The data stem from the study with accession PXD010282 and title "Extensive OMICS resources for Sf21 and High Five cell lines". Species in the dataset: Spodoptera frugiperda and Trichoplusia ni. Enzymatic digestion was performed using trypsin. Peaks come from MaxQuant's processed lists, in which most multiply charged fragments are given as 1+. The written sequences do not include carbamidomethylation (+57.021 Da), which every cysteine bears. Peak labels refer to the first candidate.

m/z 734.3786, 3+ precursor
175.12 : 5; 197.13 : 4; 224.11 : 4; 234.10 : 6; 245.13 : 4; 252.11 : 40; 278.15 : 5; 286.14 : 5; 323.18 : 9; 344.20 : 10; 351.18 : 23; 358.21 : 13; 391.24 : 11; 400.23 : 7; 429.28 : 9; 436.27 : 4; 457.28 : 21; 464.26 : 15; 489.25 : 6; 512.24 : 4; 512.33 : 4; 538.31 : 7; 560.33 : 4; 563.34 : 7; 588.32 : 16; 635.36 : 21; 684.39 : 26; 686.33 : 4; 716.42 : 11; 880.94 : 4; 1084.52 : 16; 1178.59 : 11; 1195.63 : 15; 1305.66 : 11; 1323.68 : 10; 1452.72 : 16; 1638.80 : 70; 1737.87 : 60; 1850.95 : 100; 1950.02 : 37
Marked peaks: 175.12 -> y1; 224.11 -> a3; 234.10 -> b3-H2O; 252.11 -> b3; 323.18 -> a4; 351.18 -> b4; 400.23 -> y4; 436.27 -> a5; 464.26 -> b5; 512.24 -> int PGLED; 563.34 -> b6; 684.39 -> y6; 1178.59 -> y11-NH3; 1195.63 -> y11; 1305.66 -> y12-H2O; 1323.68 -> y12; 1452.72 -> y13; 1638.80 -> y14; 1737.87 -> y15; 1850.95 -> y16; 1950.02 -> y17
Peptide: GGHVLVWEQPGLEDQRPGAR [high]
Modifications: none
Explained intensity: 73%
Backbone bonds with an ion: 10 of 19
From protein: Putative inorganic phosphate cotransporter (LOC113498816, A0A7E5W292)
Measured neutral mass: 2200.114 Da
Stretches of unproven order: G1-H3, P10-D14, Q15-R16, P17-A19